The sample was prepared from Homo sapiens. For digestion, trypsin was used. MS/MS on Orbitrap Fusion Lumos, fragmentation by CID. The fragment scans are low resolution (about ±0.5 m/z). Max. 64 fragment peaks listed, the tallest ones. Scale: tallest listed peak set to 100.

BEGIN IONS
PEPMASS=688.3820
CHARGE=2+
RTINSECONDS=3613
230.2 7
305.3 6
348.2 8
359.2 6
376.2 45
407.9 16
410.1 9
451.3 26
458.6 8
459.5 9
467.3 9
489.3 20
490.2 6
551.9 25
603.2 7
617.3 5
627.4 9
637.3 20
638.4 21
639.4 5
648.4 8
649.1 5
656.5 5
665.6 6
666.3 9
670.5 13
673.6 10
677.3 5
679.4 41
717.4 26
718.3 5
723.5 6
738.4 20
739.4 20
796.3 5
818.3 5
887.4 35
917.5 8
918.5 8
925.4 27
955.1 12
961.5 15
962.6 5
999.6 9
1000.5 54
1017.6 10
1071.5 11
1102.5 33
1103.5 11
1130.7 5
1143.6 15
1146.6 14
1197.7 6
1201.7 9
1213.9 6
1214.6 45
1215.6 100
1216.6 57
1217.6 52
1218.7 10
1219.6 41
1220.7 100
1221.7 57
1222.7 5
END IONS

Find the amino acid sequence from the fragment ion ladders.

The precursor at m/z 688.3820, charge 2+, has a neutral mass of 1374.749 Da.

The y ions, taken from the C-terminus, build up from water plus a proton (19.018):
y1 451.3: +432.3 = K(+304.21)
y? 637.3: +186.0 = a gap, perhaps W, or A + D, or E + G, or S + V
y? 738.4: +101.1 = T
y? 887.4: +149.0 = C(+45.99)
y? 1000.5: +113.1 = L/I
Going from the last y ion to the whole peptide (MH+): 375.3 = A with the terminal +304.21

b ions: N-terminus first, starting mass one proton (1.007):
b1 376.2: +375.2 = A with the terminal +304.21
b2 489.3: +113.1 = L/I
b3 638.4: +149.1 = C(+45.99)
b4 739.4: +101.0 = T
b5 796.3: +56.9 = G
b6 925.4: +129.1 = E
Between the last b ion and the whole peptide (MH+ - H2O): 432.3 = K(+304.21)

The matched peptide reads [TMTpro]-ALC[Methylthio]TGEK[TMTpro] and has a calculated mass of 1374.750 Da. The ladders do not distinguish L from I.

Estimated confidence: very high, 98%
Peak annotations:
y1 +K[TMTpro] 451.3
y3 +GE 637.3
y4 +T 738.4
y5 +C[Methylthio] 887.4
y6 +L 1000.5
b1 +[TMTpro]-A 376.2
b2 +L 489.3
b3 +C[Methylthio] 638.4
b4 +T 739.4
b5 +G 796.3
b6 +E 925.4
a1 348.2
parent-H2O 2+ 679.4
b2 13C 490.2
b3 13C 639.4